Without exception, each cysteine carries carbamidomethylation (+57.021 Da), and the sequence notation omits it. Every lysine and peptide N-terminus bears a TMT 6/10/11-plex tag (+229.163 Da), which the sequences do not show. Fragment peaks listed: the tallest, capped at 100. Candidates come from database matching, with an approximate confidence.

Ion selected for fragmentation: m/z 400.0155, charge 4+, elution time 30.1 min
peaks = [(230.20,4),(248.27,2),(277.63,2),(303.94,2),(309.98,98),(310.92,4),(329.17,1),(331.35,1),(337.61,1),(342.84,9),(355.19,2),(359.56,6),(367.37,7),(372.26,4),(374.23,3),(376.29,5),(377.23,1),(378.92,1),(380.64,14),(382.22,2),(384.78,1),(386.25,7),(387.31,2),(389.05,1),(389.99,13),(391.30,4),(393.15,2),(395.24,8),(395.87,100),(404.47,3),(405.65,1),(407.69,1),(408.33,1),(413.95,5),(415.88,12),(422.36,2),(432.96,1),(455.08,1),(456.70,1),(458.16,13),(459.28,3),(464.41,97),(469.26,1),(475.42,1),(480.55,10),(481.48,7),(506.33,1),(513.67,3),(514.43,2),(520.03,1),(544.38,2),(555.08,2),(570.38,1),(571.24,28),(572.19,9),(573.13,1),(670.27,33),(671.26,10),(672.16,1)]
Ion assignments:
376.29: y1 +K
464.41: y4^2 +HGK
309.98: y4^3
513.67: y5^2 +V
342.84: y5^3
380.64: y6^3 +L
458.16: b2 +VE
571.24: b3 +L
670.27: b4 +V
395.24: b5-18^2
377.23: y1 13C
459.28: b2 13C
572.19: b3 13C
671.26: b4 13C
Peptide candidates:
1. VELVHGKK (0.99)
Theoretical neutral mass: 1596.0331 Da | Matched intensity: 59% | Bonds covered: 4 of 7 | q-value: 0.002 | From protein: Cytoskeleton-associated protein 5 (Ckap5, A2AGT5) | Position in protein: 497-504 | Measured neutral mass: 1596.033 Da | Residues whose order the peaks leave open: V1-E2, H5-K7

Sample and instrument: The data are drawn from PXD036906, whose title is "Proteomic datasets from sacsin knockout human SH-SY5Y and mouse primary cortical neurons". Source species: Mus musculus. The enzyme used for digestion was trypsin. Acquired with CID fragmentation. Fragment masses are of low resolution, good to about 0.5 m/z.